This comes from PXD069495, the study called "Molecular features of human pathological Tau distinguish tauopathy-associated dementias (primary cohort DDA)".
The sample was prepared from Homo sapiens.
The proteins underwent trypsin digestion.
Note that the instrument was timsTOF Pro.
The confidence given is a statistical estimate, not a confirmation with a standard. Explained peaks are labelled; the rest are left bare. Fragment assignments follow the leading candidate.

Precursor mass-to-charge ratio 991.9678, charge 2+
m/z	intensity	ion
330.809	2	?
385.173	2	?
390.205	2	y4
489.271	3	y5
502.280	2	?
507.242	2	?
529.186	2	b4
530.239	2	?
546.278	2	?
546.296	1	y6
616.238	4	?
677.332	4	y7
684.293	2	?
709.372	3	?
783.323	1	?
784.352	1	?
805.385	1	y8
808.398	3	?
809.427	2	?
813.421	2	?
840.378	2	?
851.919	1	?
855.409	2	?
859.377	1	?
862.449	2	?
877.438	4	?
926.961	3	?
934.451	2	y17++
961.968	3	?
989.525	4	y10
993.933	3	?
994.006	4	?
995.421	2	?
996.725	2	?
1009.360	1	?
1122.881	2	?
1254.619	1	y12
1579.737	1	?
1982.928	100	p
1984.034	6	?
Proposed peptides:
1. DSYYSIHQIAQMGVGEGK, probability 0.90
Mods: none | Monoisotopic mass: 1981.9204 Da | Error: +0.3 ppm | Bonds covered: 9 of 17 | Species: Homo sapiens | Order not fixed by the main ion series: S2-Y4, S5-I6, H7-Q8, I9-A10, G15-K18